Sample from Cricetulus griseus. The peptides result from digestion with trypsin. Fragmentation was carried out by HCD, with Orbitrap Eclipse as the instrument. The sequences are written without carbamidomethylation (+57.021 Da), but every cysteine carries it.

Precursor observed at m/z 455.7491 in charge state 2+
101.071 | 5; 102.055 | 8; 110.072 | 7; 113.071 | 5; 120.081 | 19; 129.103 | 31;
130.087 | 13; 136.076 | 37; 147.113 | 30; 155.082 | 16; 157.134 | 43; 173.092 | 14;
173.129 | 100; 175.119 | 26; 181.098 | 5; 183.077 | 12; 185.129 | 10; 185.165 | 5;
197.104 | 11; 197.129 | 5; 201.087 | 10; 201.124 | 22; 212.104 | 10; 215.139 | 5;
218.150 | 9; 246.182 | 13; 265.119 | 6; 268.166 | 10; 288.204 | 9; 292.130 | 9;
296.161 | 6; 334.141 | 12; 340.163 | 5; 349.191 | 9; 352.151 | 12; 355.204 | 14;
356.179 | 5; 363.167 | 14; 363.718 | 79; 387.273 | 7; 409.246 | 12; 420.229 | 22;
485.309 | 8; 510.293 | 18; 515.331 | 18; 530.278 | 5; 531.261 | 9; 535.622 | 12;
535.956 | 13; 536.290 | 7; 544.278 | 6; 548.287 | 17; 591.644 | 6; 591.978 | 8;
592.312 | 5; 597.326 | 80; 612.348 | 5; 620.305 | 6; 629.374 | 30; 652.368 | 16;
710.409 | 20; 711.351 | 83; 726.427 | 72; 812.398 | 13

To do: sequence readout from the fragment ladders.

The precursor at m/z 455.7491, charge 2+, has a neutral mass of 909.484 Da.

Here is the y series, read from the C-terminus and starting from water plus a proton (19.018):
y1 147.113: +128.095 = K
y2 246.182: +99.069 = V
y3 409.246: +163.064 = Y
y4 510.293: +101.047 = T
y5 597.326: +87.033 = S
y6 710.409: +113.083 = L/I
Subtracting the last y ion from MH+: 200.08 = tentatively A + E, order unknown

Putting the steps together: [gap 200.08]LSTYVK. This is not a full sequence. L = Leu or Ile.

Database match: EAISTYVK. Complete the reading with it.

Gap 200.08 -> EA (200.080)
Its calculated mass is 909.481 Da, and the precursor gives 909.484.

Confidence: very high
Matched peaks:
- a1, 102.055
- y1-H2O, 129.103
- y1-NH3, 130.087
- Imm-Y, 136.076
- y1, 147.113
- a2, 173.092
- b2-H2O, 183.077
- b2, 201.087
- y2, 246.182
- b3-H2O, 296.161
- int STY-H2O, 334.141
- int STY, 352.151
- y3, 409.246
- y4, 510.293
- y5, 597.326
- y6, 710.409